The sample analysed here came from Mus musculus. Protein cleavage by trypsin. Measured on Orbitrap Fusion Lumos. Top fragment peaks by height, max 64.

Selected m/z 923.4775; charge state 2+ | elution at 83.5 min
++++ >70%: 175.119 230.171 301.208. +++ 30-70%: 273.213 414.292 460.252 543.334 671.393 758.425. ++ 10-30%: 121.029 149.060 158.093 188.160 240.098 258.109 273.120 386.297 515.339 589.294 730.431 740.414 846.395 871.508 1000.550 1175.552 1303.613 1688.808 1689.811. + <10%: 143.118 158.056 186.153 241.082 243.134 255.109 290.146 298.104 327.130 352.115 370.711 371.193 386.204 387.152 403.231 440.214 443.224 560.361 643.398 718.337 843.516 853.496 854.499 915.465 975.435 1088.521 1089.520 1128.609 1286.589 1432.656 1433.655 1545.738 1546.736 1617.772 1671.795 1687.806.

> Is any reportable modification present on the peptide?
Yes. What should be reported: a TMT 6/10/11-plex tag on the N-terminus and deamidation on N13.

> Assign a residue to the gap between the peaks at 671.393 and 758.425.
Delta = 87.032; match: serine (S) (residue mass 87.032).

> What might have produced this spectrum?
(tmt)-AIEQSIEQEEGLN(deam)R [99%]

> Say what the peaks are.
m/z 158.093: y1-NH3
m/z 175.119: y1
m/z 230.171: intact tag
m/z 240.098: int EQ-H2O
m/z 243.134: int IE
m/z 258.109: int EQ
m/z 273.120: y2-NH3
m/z 273.213: a1
m/z 290.146: y2
m/z 301.208: b1
m/z 371.193: int IEQ
m/z 386.204: y3-NH3
m/z 386.297: a2
m/z 387.152: int EQE
m/z 403.231: y3
m/z 414.292: b2
m/z 443.224: y4-NH3
m/z 460.252: y4
m/z 515.339: a3
m/z 543.334: b3
m/z 589.294: y5
m/z 643.398: a4
m/z 671.393: b4
m/z 718.337: y6
m/z 730.431: a5
m/z 740.414: b5-H2O
m/z 758.425: b5
m/z 843.516: a6
m/z 846.395: y7
m/z 853.496: b6-H2O
m/z 871.508: b6
m/z 975.435: y8
m/z 1000.550: b7
m/z 1088.521: y9
m/z 1089.520: y9 iso1
m/z 1128.609: b8
m/z 1175.552: y10
m/z 1286.589: y11-NH3
m/z 1303.613: y11
m/z 1432.656: y12
m/z 1433.655: y12 iso1
m/z 1545.738: y13
m/z 1546.736: y13 iso1

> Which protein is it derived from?
Syntaxin-1B (Stx1b, P61264), residues 94 to 107.

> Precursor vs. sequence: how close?
The theoretical m/z is 923.4732, which gives an error of +4.6 ppm.

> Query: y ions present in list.
y1, y2, y3, y4, y5, y6, y7, y8, y9, y10, y11, y12 and y13.